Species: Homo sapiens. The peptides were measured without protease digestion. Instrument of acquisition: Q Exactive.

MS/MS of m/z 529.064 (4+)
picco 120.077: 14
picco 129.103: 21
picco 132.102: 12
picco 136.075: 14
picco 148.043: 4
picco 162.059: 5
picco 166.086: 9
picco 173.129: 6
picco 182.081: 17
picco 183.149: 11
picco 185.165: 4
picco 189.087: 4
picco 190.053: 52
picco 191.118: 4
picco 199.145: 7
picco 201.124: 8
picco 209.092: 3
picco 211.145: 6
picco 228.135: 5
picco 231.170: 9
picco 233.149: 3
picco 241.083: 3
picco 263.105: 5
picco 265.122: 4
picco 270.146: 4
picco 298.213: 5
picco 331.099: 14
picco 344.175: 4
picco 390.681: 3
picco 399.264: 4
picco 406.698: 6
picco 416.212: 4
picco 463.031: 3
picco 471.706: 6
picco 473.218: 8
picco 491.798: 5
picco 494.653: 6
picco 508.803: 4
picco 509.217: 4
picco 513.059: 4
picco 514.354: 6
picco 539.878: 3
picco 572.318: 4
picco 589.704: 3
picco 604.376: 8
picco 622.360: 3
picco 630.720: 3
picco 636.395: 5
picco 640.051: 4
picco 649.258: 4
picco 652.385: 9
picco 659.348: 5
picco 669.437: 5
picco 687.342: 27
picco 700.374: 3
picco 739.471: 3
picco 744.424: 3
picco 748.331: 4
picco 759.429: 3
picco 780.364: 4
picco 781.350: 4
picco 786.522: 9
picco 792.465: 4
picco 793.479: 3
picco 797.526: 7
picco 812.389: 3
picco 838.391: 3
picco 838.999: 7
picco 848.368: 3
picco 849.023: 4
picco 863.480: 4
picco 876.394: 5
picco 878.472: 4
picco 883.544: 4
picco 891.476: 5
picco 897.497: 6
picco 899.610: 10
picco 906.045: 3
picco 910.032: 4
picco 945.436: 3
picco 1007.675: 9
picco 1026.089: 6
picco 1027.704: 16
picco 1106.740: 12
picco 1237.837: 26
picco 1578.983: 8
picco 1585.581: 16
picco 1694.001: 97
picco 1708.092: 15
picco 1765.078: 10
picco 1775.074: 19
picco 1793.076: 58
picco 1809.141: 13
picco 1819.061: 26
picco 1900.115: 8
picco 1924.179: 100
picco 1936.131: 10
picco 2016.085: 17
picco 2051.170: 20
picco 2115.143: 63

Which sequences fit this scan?
(+42.01)-M(+15.99)DTSRVQPIKLARVTKVL (high)

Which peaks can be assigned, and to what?
y1 +L: 132.102
y2 +V: 231.170
y7: 786.522
y8 +L: 899.610
y9 +K: 1027.704
y9²⁺: 514.354
y11 +PI: 1237.837
y15: 1708.092
y16 +T: 1809.141
y17 +D: 1924.179
b1 +(+42.01)-M(+15.99): 190.053
b5: 649.258
b6 +V: 748.331
b7 +Q: 876.394
b2-CH4SO: 241.083
b7-CH4SO: 812.389
b16-CH4SO: 1819.061
a1: 162.059
precursor-CH4SO⁴⁺: 513.059

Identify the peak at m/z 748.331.
That's b6 at m/z 748.331, in other words the first 6 residues (MDTSRV), charge 1+.

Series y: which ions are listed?
y1, y2, y7, y8, y9, y11, y15, y16 and y17.

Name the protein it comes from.
Small ribosomal subunit protein eS28 (RPS28, P62857), residues 1 to 18.